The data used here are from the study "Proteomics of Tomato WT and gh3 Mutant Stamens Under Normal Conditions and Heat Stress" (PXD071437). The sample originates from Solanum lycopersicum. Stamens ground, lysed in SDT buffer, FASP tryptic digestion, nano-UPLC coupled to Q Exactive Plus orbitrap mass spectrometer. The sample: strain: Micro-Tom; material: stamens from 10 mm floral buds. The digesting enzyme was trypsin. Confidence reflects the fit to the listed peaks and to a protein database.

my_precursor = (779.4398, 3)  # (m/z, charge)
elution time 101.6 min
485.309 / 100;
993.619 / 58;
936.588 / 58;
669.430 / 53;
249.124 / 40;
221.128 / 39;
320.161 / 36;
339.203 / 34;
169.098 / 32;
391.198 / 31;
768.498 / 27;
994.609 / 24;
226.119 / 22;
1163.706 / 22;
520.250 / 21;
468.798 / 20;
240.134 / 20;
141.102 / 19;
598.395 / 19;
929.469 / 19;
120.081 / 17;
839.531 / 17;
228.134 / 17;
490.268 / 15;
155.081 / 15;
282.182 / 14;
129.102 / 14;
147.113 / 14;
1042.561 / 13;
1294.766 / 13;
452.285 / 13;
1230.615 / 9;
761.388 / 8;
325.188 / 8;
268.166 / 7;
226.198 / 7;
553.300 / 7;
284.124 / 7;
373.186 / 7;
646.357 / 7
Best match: TFAAVGVDPAIMGIGPAVAIPAAVK - almost certain, 99%
Elemental formula: C108H178N26O29S | Monoisotopic mass: 2335.2974 Da | Error: +0.1 ppm | Backbone bonds with an ion: 18 of 24 | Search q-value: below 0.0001 | Taxon: Solanum lycopersicum | Residues whose order the peaks leave open: T1-F2, G6-V7, P9-A10, P21-V24
Peak labels: y1+ = 147.11 | y5+ = 485.31 | y6+ = 598.40 | y7+ = 669.43 | y8+ = 768.50 | y9+ = 839.53 | y10+ = 936.59 | y10++ = 468.80 | y11+ = 993.62 | y13+ = 1163.71 | y14+ = 1294.77 | b2+ = 249.12 | b3+ = 320.16 | b4+ = 391.20 | b5+ = 490.27 | b7+ = 646.36 | b8+ = 761.39 | b10+ = 929.47 | b11+ = 1042.56 | b13+ = 1230.62 | y1-H2O+ = 129.10 | b4-H2O+ = 373.19 | a2+ = 221.13 | internal-PA-CO = 141.10 | internal-GP = 155.08 | internal-PA = 169.10 | internal-GPA = 226.12 | internal-AVG = 228.13 | internal-PAA = 240.13 | internal-IGP = 268.17 | internal-PAI = 282.18 | internal-DPA = 284.12 | internal-GIGP = 325.19 | internal-IGPA = 339.20 | internal-PAVAI = 452.29 | Imm-F = 120.08